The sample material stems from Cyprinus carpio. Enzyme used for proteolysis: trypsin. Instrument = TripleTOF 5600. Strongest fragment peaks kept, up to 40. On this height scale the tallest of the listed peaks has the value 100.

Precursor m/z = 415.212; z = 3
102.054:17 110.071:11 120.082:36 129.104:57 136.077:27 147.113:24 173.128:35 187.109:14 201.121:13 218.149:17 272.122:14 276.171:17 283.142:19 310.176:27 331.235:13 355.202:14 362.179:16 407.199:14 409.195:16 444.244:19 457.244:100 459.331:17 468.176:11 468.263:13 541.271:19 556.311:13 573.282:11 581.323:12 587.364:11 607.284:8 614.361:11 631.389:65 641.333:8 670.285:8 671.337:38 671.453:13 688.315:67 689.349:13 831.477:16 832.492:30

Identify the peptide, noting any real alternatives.
TKDVEDVFYK (high)

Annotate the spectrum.
102.054 (E immonium), 120.082 (F immonium), 136.077 (Y immonium), 147.113 (y1), 310.176 (y2), 444.244 (b4), 457.244 (y3), 556.311 (y4), 573.282 (b5), 671.337 (y5), 688.315 (b6)